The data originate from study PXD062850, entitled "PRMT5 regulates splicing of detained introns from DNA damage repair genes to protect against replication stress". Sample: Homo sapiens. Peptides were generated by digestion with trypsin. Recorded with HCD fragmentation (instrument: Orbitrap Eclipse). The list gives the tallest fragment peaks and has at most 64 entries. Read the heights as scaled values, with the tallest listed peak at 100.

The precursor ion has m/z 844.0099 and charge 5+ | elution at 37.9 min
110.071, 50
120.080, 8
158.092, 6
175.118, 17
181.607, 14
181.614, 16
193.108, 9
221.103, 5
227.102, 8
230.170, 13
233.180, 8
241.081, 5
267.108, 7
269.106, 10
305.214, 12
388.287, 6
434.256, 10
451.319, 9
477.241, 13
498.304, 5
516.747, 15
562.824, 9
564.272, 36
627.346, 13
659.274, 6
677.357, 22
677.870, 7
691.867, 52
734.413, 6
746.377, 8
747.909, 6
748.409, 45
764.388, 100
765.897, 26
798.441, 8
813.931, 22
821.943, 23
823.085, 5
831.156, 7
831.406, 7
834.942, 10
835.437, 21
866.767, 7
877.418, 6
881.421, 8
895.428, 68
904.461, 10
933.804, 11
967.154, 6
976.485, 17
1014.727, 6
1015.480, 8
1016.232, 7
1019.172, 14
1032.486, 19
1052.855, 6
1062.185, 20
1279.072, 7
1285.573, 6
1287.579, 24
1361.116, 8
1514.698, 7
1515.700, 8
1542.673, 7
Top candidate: (+304.21)-EK(+304.21)EEEELFPESERPEMLSEQEHMSISGSSAR
Est. probability: 99%
Formula: C165[13C]14H285N43[15N]4O65S2 | Error: -2.4 ppm | Share of listed intensity explained: 70% | Bonds covered: 19 of 30 | Source protein: Poly(U)-binding-splicing factor PUF60 (PUF60, Q9UHX1) | Location: 418-448 | Taxon: Homo sapiens
Explained peaks: y1 175.118, y5 477.241, y6 564.272, y7 677.357, y8 764.388, y9 895.428, y10 1032.486, y10^2+ 516.747, y23^2+ 1287.579, y24^2+ 1361.116, b1 434.256, b3^2+ 498.304, b4^2+ 562.824, b5^2+ 627.346, b6^2+ 691.867, b7^2+ 748.409, b8^2+ 821.943, b15^3+ 823.085, b16^3+ 866.767, b17^3+ 904.461, b19^3+ 976.485, b20^3+ 1019.172, b21^3+ 1062.185, y1-17 158.092, y8-18 746.377, y9-18 877.418, y23-17^2+ 1279.072, int. PE 227.102, int. EH 267.108, int. HM 269.106, imm. H 110.071, imm. F 120.080, cleaved tag 305.214